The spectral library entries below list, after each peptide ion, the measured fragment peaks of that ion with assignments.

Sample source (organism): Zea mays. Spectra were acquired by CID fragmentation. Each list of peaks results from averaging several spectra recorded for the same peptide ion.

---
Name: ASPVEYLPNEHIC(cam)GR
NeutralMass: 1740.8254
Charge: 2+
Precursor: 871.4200
mass_to_charge: [326.165,355.191,392.164,466.219,484.233,489.225,505.248,548.264,619.300,629.282,629.794,642.304,647.294,689.341,694.314,732.381,742.366,760.376,771.346,792.374,835.889,836.391,862.401,862.900,885.388,982.439,1095.523,1258.583,1387.625]
rel: [0.095,0.068,0.086,0.054,0.155,0.089,0.065,0.032,0.057,0.060,0.055,0.090,0.353,0.049,0.100,0.105,0.090,0.471,0.053,0.593,0.064,0.079,0.104,0.129,0.057,1.000,0.211,0.101,0.059]
assignment: ["int. PVE","b4","y3","b5-H2O","b5","int. PVEY","y4","y9++","a6","b6-H2O","y10++","y5","b6",null,"y11++","a7","b7-H2O","b7","y6","y13++","y14++","y14++ isotope","p-H2O++","p-NH3++","y7","y8","y9","y10","y11"]
Conf.: 99%

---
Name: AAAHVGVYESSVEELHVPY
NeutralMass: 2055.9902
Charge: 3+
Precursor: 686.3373
mass_to_charge: [214.118,279.121,279.137,289.673,301.186,330.171,350.209,378.217,379.200,386.736,425.175,449.712,451.224,479.255,481.248,484.791,490.753,492.232,493.229,495.258,505.223,507.267,518.737,519.246,527.744,535.289,546.321,551.266,560.315,566.325,580.302,591.283,593.292,593.614,606.331,607.324,611.268,621.927,630.542,654.334,655.719,674.975,687.971,694.358,699.358,700.364,709.331,710.832,715.841,717.333,734.347,757.388,758.373,769.399,770.440,778.387,786.396,796.333,797.402,801.372,804.406,818.406,825.354,825.839,831.384,840.401,864.348,868.408,870.427,871.459,886.421,886.501,890.423,890.852,891.448,893.382,898.429,899.448,900.428,903.412,915.959,916.365,917.961,929.416,935.959,967.477,972.371,973.508,985.461,986.487,1043.982,1054.491,1072.497,1073.500,1075.484,1159.546,1163.039,1172.560,1304.649,1431.667]
rel: [0.216,0.255,0.333,0.181,0.179,0.188,0.188,0.199,0.183,0.315,0.210,0.228,0.516,0.429,0.165,0.257,0.196,0.503,0.467,0.234,0.194,0.261,0.234,0.335,0.486,0.187,0.127,0.205,0.226,0.223,0.179,0.179,0.259,0.275,0.727,0.302,0.264,0.254,0.228,0.277,0.268,0.165,0.464,0.357,0.136,0.185,0.163,0.170,0.500,0.188,0.127,0.277,0.223,0.600,0.313,0.183,0.163,0.230,0.129,0.156,0.302,0.203,0.192,0.216,0.196,0.435,0.170,0.299,0.353,0.156,1.000,0.177,0.174,0.136,0.408,0.196,0.335,0.199,0.500,0.152,0.241,0.310,0.241,0.168,0.170,0.181,0.141,0.259,0.471,0.147,0.361,0.145,0.496,0.600,0.223,0.346,0.168,0.134,0.129,0.150]
assignment: ["b3",null,"y2",null,null,null,null,"y3","y6++",null,null,"b9++",null,"int. ELHV",null,null,null,null,"b10++",null,null,"b6",null,null,"b11-H2O++",null,null,null,null,null,"y10++",null,null,null,"b7","b7 isotope",null,null,null,null,null,null,null,null,null,null,null,null,null,"y12-H2O++",null,"y6",null,"b8",null,null,null,null,null,null,"y14++",null,null,null,"b16-H2O++","b16++",null,"y7-H2O",null,null,"y7",null,null,null,null,null,"b9",null,null,null,null,null,null,null,null,"b10-H2O",null,null,"b10",null,null,"b11-H2O","b11","b11 isotope",null,"y10",null,null,null,null]
Conf.: 99%

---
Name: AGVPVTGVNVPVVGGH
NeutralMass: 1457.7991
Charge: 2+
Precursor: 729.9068
mass_to_charge: [270.114,298.171,325.182,355.191,369.182,396.254,424.249,426.227,426.265,497.301,518.274,525.294,551.274,565.300,567.306,569.301,582.315,607.328,616.334,640.404,650.341,653.389,664.368,665.868,668.369,681.383,721.388,778.409,795.424,826.466,877.478,894.491,934.497,937.500,954.523,1035.544,1067.607,1134.612,1231.664]
rel: [0.034,0.041,0.037,0.029,0.048,0.034,0.054,0.026,0.024,0.021,0.029,0.066,0.023,0.334,0.032,0.018,0.041,0.065,1.000,0.199,0.024,0.019,0.073,0.057,0.052,0.050,0.026,0.189,0.028,0.235,0.066,0.062,0.214,0.046,0.229,0.231,0.143,0.046,0.079]
assignment: ["y3","int. PVT","b4","int. PVTG","y4","a5","b5",null,null,"a6","y11++","b6",null,"y6",null,null,"b7","y13-H2O++","y13++",null,null,"a8","y7","y14++",null,"b8","p-NH3++","y8","b9",null,"y9","b10","y10",null,null,"y11",null,"y12","y13"]
Conf.: 99%

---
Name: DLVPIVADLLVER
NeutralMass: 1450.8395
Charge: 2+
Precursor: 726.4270
mass_to_charge: [201.119,229.113,328.181,381.244,403.222,425.233,496.269,516.303,562.828,609.353,612.363,629.388,722.434,744.413,815.451,914.518,1027.602,1124.652]
rel: [0.131,0.166,0.112,0.056,0.064,0.070,0.072,0.107,1.000,0.066,0.127,0.211,0.059,0.275,0.618,0.801,0.191,0.910]
assignment: ["a2","b2","b3","int. PIVA","y3","b4","int. PIVAD","y4","y10++","int. PIVADL","y11++","y5",null,"y6","y7","y8","y9","y10"]
Conf.: 99%

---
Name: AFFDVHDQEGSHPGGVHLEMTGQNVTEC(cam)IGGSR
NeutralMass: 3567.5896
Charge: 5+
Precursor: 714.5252
mass_to_charge: [307.138,359.161,376.187,481.199,489.269,507.254,552.272,649.299,659.828,672.289,685.785,687.304,707.362,716.368,730.983,753.990,759.332,760.331,765.000,777.670,778.340,783.675,789.348,792.334,812.406,817.024,817.359,826.359,832.355,840.862,858.704,864.372,879.387,909.388,976.500,979.453,1030.453,1096.978,1175.010,1221.599,1239.538]
rel: [0.071,0.070,0.418,0.086,0.284,0.097,0.053,0.690,0.825,0.082,0.113,0.180,0.083,0.889,0.074,0.055,0.065,0.116,0.116,0.059,0.687,0.113,0.171,0.059,0.079,0.081,0.137,0.168,0.080,0.084,0.065,0.172,1.000,0.089,0.051,0.054,0.083,0.045,0.066,0.090,0.073]
assignment: [null,"b6++","y4","b4","y5",null,null,"y6",null,null,"b12++","b19+++",null,null,"b20+++",null,null,"y7-H2O",null,null,"y7","b22+++",null,null,null,null,null,"b23+++","b7","b16++",null,"b24+++","y8","b17++",null,null,"b19++",null,"b22++",null,null]
Conf.: 99%